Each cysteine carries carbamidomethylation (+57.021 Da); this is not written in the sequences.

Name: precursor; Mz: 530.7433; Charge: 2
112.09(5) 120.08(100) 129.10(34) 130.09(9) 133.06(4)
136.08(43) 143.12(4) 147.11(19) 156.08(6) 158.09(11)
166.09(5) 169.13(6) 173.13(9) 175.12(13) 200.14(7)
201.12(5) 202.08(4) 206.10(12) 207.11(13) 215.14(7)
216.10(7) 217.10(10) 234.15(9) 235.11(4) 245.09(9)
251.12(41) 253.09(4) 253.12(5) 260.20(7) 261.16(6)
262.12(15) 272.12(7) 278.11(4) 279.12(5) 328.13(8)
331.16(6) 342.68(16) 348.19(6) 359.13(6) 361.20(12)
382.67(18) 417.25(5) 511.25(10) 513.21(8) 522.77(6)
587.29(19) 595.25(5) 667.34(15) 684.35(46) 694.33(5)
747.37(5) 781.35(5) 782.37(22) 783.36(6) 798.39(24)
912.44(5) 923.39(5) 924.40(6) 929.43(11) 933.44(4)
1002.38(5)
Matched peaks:
immonium F	120.08
y1-H2O	129.10
y1-NH3	130.09
immonium Y	136.08
y1	147.11
internal NS	202.08
y2	234.15
a2	251.12
internal DGV	272.12
internal YN	278.11
b2	279.12
y3-NH3	331.16
y3	348.19
y4	511.25
y6	667.34
y7	782.37
y8	929.43
Likeliest peptide: MFDGVYNSK [99%]
Calculated mass: 1059.4695 Da | Precursor error: +2.4 ppm | Matched intensity: 47% | Bond coverage: 7 of 8 | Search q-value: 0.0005 | Measured neutral mass: 1059.472 Da | Residues whose order the peaks leave open: G4-V5
Probable second peptide in the scan: FNNPPEWR/2 at m/z 530.26, with y1 175.12, b2 262.12, y2 361.20, y4 587.29, y5 684.35, y6 798.39, y7 912.44

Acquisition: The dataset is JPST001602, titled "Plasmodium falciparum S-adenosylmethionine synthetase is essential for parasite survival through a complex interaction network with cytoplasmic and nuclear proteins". The sample: organism: Plasmodium falciparum; strain: NF54; extract: streptavidin pull-down of biotinylated proteins; method: nanoLC-MS/MS Orbitrap Exploris 480 DDA positive mode. Cleavage enzyme: trypsin. Dissociation method: HCD.